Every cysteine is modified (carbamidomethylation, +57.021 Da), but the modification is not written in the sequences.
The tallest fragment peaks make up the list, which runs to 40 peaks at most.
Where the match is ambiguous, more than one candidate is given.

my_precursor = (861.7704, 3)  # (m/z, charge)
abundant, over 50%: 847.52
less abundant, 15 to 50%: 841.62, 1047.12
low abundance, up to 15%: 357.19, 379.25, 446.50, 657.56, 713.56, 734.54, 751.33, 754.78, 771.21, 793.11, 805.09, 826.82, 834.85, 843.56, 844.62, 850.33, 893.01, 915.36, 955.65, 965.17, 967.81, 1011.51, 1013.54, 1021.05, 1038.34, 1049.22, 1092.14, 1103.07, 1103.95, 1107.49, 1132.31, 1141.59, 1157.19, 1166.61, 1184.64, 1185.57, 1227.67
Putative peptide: [+26.0157]-TNHIYVSSDDIKETGYTYILPK
Assignment confidence: 35%
Other candidates: another sequence or form, probability 65%
Neutral mass: 2582.289 Da
Peak assignments:
- 357.19: y3
- 734.54: y6
- 1184.64: y10
- 713.56: y12++
- 771.21: y13++
- 965.17: y17++
- 1103.07: y19++
- 379.25: b3
- 841.62: b7
- 1166.61: y10-H2O
- 1141.59: b10-NH3
- 1185.57: y10 iso1

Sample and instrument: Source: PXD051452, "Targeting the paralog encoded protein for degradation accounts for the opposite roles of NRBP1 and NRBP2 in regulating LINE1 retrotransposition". The specimen is from Homo sapiens. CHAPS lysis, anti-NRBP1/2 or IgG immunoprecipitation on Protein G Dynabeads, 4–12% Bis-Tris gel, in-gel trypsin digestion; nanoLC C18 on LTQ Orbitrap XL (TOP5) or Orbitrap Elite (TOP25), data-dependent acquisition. Sample conditions: strain: MCF-7; material: cells; extract: immunoprecipitate, in-gel trypsin digest. The proteins underwent trypsin digestion. Fragments were measured at unit resolution, so match them within 0.5 m/z.